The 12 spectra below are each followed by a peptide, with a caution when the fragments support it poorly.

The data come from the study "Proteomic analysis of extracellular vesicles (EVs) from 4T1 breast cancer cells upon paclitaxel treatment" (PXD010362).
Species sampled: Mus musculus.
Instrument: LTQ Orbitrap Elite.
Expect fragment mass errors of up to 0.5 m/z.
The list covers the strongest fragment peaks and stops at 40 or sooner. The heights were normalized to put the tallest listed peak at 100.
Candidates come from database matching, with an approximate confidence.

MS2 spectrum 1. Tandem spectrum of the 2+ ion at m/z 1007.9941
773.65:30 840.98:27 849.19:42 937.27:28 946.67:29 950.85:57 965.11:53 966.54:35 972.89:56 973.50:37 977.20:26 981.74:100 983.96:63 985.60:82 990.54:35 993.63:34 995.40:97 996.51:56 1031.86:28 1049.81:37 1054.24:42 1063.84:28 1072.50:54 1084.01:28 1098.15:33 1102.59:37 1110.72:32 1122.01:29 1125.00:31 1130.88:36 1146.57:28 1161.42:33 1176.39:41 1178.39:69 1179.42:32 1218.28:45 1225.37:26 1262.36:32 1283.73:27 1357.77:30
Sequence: no reliable match

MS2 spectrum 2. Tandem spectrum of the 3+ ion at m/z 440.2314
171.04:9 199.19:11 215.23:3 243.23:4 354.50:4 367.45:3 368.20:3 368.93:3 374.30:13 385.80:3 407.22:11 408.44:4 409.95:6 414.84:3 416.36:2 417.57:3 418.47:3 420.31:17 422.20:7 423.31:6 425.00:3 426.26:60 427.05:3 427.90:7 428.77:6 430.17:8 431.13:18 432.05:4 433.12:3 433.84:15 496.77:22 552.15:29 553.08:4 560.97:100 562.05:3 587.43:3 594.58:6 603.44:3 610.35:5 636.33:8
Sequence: no confident match

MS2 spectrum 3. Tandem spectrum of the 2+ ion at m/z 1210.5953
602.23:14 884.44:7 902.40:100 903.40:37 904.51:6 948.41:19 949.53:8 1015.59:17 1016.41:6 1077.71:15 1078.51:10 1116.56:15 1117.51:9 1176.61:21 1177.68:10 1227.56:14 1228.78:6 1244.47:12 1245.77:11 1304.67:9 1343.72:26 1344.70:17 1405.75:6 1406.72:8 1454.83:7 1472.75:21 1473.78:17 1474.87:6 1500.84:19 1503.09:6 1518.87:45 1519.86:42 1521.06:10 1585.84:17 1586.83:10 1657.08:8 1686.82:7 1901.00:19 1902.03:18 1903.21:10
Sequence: no reliable match

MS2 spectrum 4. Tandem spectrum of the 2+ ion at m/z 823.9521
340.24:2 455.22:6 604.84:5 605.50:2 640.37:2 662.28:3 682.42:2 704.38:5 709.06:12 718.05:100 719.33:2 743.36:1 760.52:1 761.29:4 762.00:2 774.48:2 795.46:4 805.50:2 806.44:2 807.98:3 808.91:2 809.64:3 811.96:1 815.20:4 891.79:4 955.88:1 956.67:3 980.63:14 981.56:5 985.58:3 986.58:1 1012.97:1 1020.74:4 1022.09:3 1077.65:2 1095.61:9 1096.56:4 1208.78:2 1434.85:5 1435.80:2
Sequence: unknown

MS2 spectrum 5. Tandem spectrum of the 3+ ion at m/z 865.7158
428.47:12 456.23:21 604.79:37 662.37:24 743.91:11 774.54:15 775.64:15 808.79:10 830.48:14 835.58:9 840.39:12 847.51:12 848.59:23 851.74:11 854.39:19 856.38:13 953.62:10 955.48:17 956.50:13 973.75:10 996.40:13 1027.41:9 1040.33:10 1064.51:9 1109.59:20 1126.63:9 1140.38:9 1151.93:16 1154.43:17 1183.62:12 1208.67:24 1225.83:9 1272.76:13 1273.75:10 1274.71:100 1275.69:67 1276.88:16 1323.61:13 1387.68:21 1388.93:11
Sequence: unassigned

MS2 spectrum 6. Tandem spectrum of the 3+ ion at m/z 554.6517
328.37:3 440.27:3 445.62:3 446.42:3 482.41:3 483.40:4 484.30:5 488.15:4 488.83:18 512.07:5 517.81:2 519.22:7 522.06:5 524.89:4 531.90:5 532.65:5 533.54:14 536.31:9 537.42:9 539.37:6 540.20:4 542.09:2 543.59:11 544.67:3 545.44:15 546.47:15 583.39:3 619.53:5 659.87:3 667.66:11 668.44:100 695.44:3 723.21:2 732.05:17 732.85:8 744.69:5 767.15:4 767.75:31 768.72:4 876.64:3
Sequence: KAKPHC(cam)SRNPVLVR (0.99)
Theoretical neutral mass: 1660.9308 Da; Precursor error: +1.5 ppm; Organism: Mus musculus
Peak assignments: b3 (328.37); b8²⁺ (483.40); b5-NH3 (545.44); y5 (583.39); y10²⁺ (619.53); y11²⁺ (667.66); y12²⁺ (732.05); y13²⁺ (767.75)

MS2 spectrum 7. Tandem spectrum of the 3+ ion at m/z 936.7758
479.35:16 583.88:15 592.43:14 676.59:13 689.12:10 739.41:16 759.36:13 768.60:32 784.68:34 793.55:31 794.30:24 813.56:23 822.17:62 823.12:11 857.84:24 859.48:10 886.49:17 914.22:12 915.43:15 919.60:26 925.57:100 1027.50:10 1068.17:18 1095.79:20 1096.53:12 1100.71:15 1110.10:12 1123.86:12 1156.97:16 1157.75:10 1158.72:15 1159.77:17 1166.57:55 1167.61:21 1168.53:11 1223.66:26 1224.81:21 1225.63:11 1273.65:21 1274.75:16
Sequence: unidentified

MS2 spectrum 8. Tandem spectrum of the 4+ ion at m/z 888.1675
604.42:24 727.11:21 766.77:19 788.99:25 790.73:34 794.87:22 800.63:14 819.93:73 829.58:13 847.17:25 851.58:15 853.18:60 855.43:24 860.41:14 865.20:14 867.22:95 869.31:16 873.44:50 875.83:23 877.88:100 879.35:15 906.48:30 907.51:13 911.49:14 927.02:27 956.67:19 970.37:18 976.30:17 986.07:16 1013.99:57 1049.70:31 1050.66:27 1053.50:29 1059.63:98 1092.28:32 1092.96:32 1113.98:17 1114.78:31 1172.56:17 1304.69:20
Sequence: not identified

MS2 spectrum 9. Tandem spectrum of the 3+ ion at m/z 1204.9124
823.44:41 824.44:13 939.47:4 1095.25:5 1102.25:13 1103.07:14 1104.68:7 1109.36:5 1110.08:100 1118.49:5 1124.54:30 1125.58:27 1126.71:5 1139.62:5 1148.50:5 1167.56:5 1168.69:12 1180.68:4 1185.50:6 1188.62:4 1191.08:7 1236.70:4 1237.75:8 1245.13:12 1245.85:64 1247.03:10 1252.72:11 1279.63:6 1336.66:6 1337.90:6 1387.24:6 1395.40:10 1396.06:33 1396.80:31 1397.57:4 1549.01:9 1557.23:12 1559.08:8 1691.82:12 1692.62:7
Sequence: unknown

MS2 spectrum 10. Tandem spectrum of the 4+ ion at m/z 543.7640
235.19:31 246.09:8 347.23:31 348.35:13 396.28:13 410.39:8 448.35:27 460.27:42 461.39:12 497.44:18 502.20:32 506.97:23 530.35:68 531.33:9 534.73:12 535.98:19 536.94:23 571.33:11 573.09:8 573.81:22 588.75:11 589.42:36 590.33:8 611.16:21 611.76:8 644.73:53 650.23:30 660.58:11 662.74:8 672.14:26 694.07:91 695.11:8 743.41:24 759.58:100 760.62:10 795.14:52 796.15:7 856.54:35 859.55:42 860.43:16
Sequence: no confident match

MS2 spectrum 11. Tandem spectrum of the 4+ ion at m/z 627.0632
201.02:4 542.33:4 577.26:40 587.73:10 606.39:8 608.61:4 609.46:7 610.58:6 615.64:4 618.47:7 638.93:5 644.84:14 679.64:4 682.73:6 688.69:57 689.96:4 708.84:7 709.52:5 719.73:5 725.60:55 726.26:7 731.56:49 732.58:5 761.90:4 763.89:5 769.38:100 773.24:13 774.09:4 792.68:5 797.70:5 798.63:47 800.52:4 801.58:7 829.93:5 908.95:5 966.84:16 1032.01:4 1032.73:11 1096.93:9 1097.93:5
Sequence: not identified

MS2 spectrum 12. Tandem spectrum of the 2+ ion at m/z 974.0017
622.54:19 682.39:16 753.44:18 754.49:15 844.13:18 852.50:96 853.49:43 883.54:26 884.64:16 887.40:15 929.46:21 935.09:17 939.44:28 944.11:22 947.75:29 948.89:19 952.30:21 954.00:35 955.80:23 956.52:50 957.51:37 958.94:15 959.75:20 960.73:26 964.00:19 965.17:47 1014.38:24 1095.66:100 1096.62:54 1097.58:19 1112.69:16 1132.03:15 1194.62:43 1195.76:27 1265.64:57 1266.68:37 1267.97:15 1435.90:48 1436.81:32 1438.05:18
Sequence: unidentified